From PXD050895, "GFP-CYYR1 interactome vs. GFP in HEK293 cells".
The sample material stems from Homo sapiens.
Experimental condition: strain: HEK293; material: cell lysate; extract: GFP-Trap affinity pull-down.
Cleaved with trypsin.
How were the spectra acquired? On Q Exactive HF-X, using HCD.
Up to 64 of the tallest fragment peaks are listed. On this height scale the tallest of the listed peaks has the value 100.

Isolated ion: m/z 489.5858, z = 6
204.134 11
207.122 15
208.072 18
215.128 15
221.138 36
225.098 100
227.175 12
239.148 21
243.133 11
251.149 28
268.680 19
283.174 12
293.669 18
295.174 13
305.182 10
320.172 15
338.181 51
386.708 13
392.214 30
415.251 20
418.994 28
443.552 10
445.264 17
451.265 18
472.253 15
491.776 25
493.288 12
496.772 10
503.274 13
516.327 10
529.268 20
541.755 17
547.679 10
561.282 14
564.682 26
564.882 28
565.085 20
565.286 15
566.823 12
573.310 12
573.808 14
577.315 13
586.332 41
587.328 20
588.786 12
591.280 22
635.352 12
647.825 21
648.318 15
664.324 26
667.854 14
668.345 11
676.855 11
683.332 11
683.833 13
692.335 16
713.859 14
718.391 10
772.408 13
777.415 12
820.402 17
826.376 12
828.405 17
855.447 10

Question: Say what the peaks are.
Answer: 204.134 -> y2+ | 305.182 -> y3+ | 320.172 -> b3-H2O+ | 338.181 -> b3+ | 392.214 -> y4+ | 451.265 -> b4+ | 529.268 -> y5+ | 647.825 -> b11++ | 664.324 -> y11++ | 692.335 -> y6+ | 713.859 -> y12++ | 820.402 -> y7+ | 855.447 -> y15++

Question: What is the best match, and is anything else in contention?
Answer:
1. LSHILEMDHFALVVHEQIQYHSTGK (99%)

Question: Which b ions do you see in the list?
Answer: b3, b4 and b11.

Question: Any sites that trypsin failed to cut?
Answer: No missed cleavages.